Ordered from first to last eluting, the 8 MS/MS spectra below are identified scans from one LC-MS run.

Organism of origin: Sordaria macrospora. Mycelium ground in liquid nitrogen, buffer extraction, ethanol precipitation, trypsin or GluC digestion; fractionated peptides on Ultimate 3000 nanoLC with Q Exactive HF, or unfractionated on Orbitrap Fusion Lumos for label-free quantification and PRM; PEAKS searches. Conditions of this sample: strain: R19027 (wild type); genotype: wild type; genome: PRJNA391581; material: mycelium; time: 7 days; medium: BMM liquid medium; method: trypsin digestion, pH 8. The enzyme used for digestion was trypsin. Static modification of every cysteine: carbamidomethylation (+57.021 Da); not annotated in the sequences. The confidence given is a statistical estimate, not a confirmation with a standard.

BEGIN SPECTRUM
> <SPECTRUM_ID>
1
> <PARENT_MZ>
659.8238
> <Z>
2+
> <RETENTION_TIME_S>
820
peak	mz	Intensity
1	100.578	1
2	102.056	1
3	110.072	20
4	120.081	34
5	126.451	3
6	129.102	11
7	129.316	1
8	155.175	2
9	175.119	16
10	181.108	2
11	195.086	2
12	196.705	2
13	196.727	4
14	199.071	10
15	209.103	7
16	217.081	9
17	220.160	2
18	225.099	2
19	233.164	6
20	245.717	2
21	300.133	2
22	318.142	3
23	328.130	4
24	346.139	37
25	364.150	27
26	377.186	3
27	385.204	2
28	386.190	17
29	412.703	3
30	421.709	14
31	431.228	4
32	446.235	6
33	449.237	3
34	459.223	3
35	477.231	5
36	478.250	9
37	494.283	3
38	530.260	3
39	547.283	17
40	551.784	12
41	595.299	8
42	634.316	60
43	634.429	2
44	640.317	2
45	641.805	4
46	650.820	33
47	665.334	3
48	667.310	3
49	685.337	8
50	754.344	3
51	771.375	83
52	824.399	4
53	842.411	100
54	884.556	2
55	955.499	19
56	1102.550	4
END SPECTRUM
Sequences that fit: {"ESFIAHSTAAER": "99%"}
Matched peaks: 102.056 (a1), 110.072 (Imm-H), 120.081 (Imm-F), 175.119 (y1), 181.108 (internal AH-CO), 199.071 (b2-H2O), 209.103 (internal AH), 217.081 (b2), 225.099 (internal HS), 346.139 (b3-H2O), 364.150 (b3), 377.186 (y7-H2O²⁺), 386.190 (y7²⁺), 412.703 (y8-H2O²⁺), 421.709 (y8²⁺), 446.235 (y4), 449.237 (a4), 459.223 (b4-H2O), 477.231 (b4), 478.250 (y9²⁺), 530.260 (b5-H2O), 547.283 (y5), 551.784 (y10²⁺), 595.299 (y11²⁺), 634.316 (y6), 650.820 (precursor-H2O²⁺), 685.337 (b6), 754.344 (b7-H2O), 771.375 (y7), 824.399 (y8-H2O), 842.411 (y8), 955.499 (y9), 1102.550 (y10)

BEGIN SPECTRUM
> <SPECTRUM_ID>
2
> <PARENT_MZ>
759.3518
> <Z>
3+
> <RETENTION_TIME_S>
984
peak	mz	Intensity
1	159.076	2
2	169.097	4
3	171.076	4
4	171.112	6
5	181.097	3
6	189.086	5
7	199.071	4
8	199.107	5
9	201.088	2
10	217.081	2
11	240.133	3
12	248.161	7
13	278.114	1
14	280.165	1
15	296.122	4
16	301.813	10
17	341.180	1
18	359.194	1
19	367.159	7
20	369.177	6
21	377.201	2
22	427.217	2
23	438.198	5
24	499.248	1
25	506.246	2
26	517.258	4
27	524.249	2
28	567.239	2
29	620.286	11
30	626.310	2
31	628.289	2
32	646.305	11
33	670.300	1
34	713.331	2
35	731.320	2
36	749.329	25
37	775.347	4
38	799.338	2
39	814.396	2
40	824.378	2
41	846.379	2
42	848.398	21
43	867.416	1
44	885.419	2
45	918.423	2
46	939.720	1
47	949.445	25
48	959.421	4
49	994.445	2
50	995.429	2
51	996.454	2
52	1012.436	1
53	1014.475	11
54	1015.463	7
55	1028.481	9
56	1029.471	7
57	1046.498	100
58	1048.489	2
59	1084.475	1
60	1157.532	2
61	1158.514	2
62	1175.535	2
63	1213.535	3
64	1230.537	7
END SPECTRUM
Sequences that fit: {"ESPAAEKETSAEPTVENEETK": "99%"}
Matched peaks: 159.076 (internal SA), 169.097 (internal PA), 171.112 (internal PT-CO), 181.097 (internal PT-H2O), 189.086 (a2), 199.071 (b2-H2O), 199.107 (internal PT), 201.088 (internal AE), 217.081 (b2), 240.133 (internal PAA), 248.161 (y2), 296.122 (b3-H2O), 359.194 (y3-H2O), 367.159 (b4-H2O), 369.177 (internal PAAE), 377.201 (y3), 427.217 (internal EPTV), 438.198 (b5-H2O), 506.246 (y4), 567.239 (b6-H2O), 620.286 (y5), 626.310 (internal PAAEKE), 670.300 (internal PTVENE), 731.320 (y6-H2O), 749.329 (y6), 824.378 (b8-H2O), 848.398 (y7), 949.445 (y8), 1028.481 (y9-H2O), 1029.471 (y9-NH3), 1046.498 (y9), 1084.475 (b11-NH3), 1157.532 (y10-H2O), 1158.514 (y10-NH3), 1175.535 (y10), 1230.537 (b12)

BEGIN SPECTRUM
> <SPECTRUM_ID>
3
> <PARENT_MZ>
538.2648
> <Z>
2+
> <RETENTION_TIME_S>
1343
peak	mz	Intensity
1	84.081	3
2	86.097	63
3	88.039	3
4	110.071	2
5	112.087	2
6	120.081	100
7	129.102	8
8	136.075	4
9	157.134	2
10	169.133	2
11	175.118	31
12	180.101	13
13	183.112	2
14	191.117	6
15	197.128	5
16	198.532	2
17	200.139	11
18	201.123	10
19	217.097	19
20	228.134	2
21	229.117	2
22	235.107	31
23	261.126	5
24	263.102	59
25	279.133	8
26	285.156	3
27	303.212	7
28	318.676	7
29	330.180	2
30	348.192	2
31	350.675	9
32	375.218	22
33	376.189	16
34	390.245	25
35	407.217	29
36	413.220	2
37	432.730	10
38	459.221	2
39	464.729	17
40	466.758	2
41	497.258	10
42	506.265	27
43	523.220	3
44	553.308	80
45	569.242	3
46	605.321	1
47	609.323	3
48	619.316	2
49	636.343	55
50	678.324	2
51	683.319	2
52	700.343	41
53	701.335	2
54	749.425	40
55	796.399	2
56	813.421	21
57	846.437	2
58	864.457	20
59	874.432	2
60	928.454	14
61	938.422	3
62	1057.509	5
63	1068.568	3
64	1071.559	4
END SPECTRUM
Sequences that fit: {"FDLM[Oxidation]YSKR": "99%"}
Matched peaks: 84.081 (Imm-K-NH3), 86.097 (Imm-L/I), 88.039 (Imm-D), 112.087 (Imm-R-NH3), 120.081 (Imm-F), 136.075 (Imm-Y), 175.118 (y1), 201.123 (internal DL-CO), 229.117 (internal DL), 235.107 (a2), 261.126 (internal LM[Oxidation]), 263.102 (b2), 303.212 (y2), 318.676 (y5-CH4SO²⁺), 348.192 (a3), 350.675 (y5²⁺), 375.218 (y6-CH4SO²⁺), 376.189 (b3), 390.245 (y3), 407.217 (y6²⁺), 432.730 (y7-CH4SO²⁺), 459.221 (b4-CH4SO), 464.729 (y7²⁺), 506.265 (precursor-CH4SO²⁺), 523.220 (b4), 553.308 (y4), 636.343 (y5-CH4SO), 683.319 (y5-NH3), 700.343 (y5), 749.425 (y6-CH4SO), 796.399 (y6-NH3), 813.421 (y6), 864.457 (y7-CH4SO), 928.454 (y7)

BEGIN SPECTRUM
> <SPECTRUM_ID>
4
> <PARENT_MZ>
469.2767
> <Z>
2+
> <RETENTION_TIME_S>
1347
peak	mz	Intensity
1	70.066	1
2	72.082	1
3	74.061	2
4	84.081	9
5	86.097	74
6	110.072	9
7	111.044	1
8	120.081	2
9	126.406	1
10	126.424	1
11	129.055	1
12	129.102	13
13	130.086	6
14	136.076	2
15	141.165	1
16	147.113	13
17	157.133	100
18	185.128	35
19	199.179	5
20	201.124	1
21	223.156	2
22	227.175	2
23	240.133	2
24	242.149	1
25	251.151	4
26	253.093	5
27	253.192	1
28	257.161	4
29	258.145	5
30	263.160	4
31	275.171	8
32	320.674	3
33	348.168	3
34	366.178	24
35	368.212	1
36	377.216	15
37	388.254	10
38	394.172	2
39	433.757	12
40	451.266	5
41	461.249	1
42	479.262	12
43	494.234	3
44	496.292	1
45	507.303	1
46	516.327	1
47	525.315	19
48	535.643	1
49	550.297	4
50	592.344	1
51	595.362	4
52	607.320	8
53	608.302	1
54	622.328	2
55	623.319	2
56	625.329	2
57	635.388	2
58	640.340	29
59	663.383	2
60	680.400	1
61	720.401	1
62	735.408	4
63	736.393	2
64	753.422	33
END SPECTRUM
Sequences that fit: {"ALLDHLQK": "99%"}
Matched peaks: 84.081 (Imm-K-NH3), 86.097 (Imm-L/I), 110.072 (Imm-H), 129.102 (y1-H2O), 130.086 (y1-NH3), 147.113 (y1), 157.133 (a2), 185.128 (b2), 199.179 (internal LL-CO), 223.156 (internal HL-CO), 227.175 (internal LL), 242.149 (internal LQ), 251.151 (internal HL), 253.093 (internal DH), 257.161 (y2-H2O), 258.145 (y2-NH3), 263.160 (y4²⁺), 275.171 (y2), 320.674 (y5²⁺), 366.178 (internal LDH), 368.212 (y6-H2O²⁺), 377.216 (y6²⁺), 388.254 (y3), 433.757 (y7²⁺), 479.262 (internal LLDH), 494.234 (internal DHLQ), 507.303 (y4-H2O), 525.315 (y4), 550.297 (b5), 622.328 (y5-H2O), 623.319 (y5-NH3), 635.388 (a6), 640.340 (y5), 663.383 (b6), 735.408 (y6-H2O), 736.393 (y6-NH3), 753.422 (y6)

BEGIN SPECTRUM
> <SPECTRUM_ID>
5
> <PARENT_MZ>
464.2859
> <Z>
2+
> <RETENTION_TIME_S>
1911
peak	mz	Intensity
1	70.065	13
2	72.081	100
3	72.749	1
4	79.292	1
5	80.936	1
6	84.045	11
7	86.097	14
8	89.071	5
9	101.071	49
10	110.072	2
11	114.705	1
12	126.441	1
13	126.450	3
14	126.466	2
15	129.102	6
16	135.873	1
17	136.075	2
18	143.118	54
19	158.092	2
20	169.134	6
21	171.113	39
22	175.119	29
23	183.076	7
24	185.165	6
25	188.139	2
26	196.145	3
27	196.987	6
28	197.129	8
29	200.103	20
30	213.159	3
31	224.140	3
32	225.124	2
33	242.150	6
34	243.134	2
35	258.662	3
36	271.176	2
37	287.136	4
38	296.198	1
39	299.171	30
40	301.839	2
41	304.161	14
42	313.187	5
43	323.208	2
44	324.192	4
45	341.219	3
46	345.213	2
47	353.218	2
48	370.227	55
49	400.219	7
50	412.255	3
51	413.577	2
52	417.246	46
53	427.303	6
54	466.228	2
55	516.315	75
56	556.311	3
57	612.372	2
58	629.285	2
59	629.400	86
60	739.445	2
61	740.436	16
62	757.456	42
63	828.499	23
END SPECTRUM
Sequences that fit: {"VAQLVLER": "99%"}
Matched peaks: 72.081 (Imm-V), 84.045 (Imm-E-H2O), 86.097 (Imm-L/I), 101.071 (Imm-Q), 143.118 (a2), 158.092 (y1-NH3), 171.113 (b2), 175.119 (y1), 185.165 (internal LV-CO), 200.103 (internal AQ), 213.159 (internal LV), 225.124 (internal LE-H2O), 242.150 (internal QL), 243.134 (internal LE), 258.662 (y4²⁺), 271.176 (a3), 287.136 (y2-NH3), 299.171 (b3), 304.161 (y2), 313.187 (internal AQL), 341.219 (internal QLV), 370.227 (y6-H2O²⁺), 400.219 (y3-NH3), 412.255 (b4), 417.246 (y3), 516.315 (y4), 612.372 (y5-NH3), 629.400 (y5), 739.445 (y6-H2O), 740.436 (y6-NH3), 757.456 (y6), 828.499 (y7)

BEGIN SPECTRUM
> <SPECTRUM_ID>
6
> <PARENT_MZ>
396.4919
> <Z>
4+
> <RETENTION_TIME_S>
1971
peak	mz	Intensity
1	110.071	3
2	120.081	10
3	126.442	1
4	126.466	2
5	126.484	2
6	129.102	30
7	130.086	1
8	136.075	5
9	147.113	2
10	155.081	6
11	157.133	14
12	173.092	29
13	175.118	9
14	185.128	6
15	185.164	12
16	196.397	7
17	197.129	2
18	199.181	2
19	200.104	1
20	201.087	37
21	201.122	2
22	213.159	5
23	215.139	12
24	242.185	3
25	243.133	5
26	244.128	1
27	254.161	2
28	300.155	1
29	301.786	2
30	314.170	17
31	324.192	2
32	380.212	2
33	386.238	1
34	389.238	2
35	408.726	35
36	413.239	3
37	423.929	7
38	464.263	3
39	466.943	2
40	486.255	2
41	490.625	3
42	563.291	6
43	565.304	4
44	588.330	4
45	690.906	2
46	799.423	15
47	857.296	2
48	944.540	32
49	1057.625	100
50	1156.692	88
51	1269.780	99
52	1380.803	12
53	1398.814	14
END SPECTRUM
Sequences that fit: {"LAELVLKPRPQYR": "99%"}
Matched peaks: 136.075 (Imm-Y), 157.133 (a2), 173.092 (internal AE-CO), 175.118 (y1), 185.128 (b2), 185.164 (internal LV-CO), 201.087 (internal AE), 213.159 (internal LV), 215.139 (internal EL-CO), 242.185 (internal LK), 243.133 (internal EL), 254.161 (internal PR), 314.170 (b3), 386.238 (y9³⁺), 408.726 (y6²⁺), 413.239 (internal AELV), 423.929 (y10³⁺), 464.263 (y7-NH3²⁺), 466.943 (y11³⁺), 490.625 (y12³⁺), 563.291 (y4), 690.906 (y11-H2O²⁺), 799.423 (y6-NH3), 944.540 (y7), 1057.625 (y8), 1156.692 (y9), 1269.780 (y10), 1380.803 (y11-H2O), 1398.814 (y11)

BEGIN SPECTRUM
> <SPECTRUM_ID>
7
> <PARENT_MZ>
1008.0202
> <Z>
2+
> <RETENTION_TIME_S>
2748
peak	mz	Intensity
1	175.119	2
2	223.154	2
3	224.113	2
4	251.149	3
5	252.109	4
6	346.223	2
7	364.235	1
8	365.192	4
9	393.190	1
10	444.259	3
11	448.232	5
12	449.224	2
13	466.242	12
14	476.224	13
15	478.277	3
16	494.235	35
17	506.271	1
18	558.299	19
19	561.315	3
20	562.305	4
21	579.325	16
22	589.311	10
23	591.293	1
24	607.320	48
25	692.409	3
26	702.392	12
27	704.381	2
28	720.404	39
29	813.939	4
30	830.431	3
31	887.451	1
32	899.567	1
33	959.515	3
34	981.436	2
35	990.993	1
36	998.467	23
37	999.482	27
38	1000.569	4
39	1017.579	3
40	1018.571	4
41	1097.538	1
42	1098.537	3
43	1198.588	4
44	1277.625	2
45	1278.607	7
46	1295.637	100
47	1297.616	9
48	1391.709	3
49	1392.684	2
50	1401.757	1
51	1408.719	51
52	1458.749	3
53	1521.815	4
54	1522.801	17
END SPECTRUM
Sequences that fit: {"ELNHILPTVPNNDNPATR": "99%"}
Matched peaks: 175.119 (y1), 223.154 (internal HI-CO), 224.113 (internal NH-CO), 251.149 (internal HI), 252.109 (internal NH), 364.235 (internal HIL), 365.192 (internal LNH), 444.259 (y4), 466.242 (a4), 476.224 (b4-H2O), 478.277 (internal LNHI), 494.235 (b4), 558.299 (y5), 579.325 (a5), 589.311 (b5-H2O), 607.320 (b5), 692.409 (a6), 702.392 (b6-H2O), 720.404 (b6), 981.436 (y9-NH3), 998.467 (y9), 1017.579 (b9), 1097.538 (y10), 1198.588 (y11), 1277.625 (y12-H2O), 1278.607 (y12-NH3), 1295.637 (y12), 1391.709 (y13-NH3), 1408.719 (y13), 1521.815 (y14)

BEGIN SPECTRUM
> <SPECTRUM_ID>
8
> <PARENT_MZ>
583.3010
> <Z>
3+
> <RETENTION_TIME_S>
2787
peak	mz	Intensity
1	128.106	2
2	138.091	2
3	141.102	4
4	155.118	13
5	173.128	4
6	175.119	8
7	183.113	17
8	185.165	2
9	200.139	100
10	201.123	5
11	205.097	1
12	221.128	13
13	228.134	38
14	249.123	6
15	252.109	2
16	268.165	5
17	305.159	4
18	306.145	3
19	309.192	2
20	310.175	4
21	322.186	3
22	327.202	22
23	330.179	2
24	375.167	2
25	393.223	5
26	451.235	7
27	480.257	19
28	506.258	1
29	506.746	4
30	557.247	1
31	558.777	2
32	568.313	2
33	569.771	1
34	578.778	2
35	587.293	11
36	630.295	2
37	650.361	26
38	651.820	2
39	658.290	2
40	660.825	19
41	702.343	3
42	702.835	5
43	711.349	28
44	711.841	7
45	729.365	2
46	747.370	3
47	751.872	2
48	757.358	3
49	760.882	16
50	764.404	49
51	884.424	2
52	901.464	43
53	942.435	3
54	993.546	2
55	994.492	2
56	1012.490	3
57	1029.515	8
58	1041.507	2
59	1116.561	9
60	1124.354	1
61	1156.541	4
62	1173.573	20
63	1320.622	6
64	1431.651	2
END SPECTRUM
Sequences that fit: {"NLVTFGSQHNGISAFR": "99%"}
Matched peaks: 173.128 (internal VT-CO), 175.119 (y1), 183.113 (internal VT-H2O), 200.139 (a2), 201.123 (internal VT), 205.097 (internal FG), 221.128 (internal TF-CO), 228.134 (b2), 249.123 (internal TF), 252.109 (internal HN), 305.159 (y2-NH3), 306.145 (internal TFG), 309.192 (b3-H2O), 310.175 (b3-NH3), 322.186 (y2), 327.202 (b3), 393.223 (y3), 451.235 (y8²⁺), 480.257 (y4), 506.258 (y9-H2O²⁺), 506.746 (y9-NH3²⁺), 558.777 (y10²⁺), 569.771 (b11-NH3²⁺), 578.778 (y11-NH3²⁺), 587.293 (y11²⁺), 650.361 (y6), 651.820 (y12-H2O²⁺), 660.825 (y12²⁺), 702.343 (b7-NH3), 702.835 (y13-NH3²⁺), 711.349 (y13²⁺), 747.370 (y7-NH3), 751.872 (y14-H2O²⁺), 760.882 (y14²⁺), 764.404 (y7), 901.464 (y8), 1012.490 (y9-NH3), 1029.515 (y9), 1116.561 (y10), 1156.541 (y11-NH3), 1173.573 (y11)